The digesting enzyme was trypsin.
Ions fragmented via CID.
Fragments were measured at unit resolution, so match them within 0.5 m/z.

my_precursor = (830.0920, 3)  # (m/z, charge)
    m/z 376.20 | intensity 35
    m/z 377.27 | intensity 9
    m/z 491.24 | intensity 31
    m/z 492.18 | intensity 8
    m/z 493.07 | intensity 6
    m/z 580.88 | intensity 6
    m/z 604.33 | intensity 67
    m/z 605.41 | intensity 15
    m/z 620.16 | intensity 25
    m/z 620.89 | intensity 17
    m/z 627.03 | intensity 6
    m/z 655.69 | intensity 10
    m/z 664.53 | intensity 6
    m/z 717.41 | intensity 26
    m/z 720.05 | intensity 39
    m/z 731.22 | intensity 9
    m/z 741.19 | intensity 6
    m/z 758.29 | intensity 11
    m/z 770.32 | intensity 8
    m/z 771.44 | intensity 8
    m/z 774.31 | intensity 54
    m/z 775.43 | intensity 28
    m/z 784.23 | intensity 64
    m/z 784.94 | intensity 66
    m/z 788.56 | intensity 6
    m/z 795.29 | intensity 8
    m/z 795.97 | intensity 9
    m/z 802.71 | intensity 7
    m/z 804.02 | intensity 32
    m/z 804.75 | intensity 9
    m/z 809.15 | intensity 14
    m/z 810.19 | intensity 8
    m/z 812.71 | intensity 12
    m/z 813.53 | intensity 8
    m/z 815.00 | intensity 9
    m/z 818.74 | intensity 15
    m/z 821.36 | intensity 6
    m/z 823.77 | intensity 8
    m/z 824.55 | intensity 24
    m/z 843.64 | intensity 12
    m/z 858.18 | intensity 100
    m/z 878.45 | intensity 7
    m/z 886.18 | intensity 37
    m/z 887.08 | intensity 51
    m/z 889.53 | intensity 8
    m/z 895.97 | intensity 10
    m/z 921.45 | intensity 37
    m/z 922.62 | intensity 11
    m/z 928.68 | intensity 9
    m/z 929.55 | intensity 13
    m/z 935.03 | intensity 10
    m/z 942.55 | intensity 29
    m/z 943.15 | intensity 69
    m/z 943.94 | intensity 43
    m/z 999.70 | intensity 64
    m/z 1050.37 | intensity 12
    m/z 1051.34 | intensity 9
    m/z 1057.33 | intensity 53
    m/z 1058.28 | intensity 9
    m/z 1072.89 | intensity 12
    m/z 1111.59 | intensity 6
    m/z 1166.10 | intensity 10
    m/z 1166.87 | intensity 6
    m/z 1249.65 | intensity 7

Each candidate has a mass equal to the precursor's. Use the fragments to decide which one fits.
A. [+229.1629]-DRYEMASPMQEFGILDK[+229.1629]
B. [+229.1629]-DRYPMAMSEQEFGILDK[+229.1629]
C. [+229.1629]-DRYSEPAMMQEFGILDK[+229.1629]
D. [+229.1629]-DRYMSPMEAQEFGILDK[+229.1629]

Option D. Matched fragment ions of the b and y series: 17 for A, 17 for B, 18 for C and 21 for D.

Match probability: 99%
Explained peaks:
| m/z | ion |
|---|---|
| 858.18 | b12²⁺ |
| 943.15 | b14²⁺ |
| 604.33 | y3 |
| 999.70 | b15²⁺ |
| 784.23 | b11²⁺ |
| 774.31 | y5 |
| 1057.33 | b16²⁺ |
| 720.05 | b10²⁺ |
| 921.45 | y6 |
| 886.18 | b13²⁺ |
| 376.20 | y1 |
| 804.02 | y12²⁺ |
| 491.24 | y2 |
| 775.43 | y5 M+1 |
| 717.41 | y4 |
| 620.16 | b8²⁺ |
| 605.41 | y3 M+1 |
| 1072.89 | y16²⁺ |
| 922.62 | y6 M+1 |
| 655.69 | b9²⁺ |
| 377.27 | y1 M+1 |
| 492.18 | y2 M+1 |
| 795.29 | b4 |
| 1249.65 | y9 |
| 580.88 | y8-H2O²⁺ |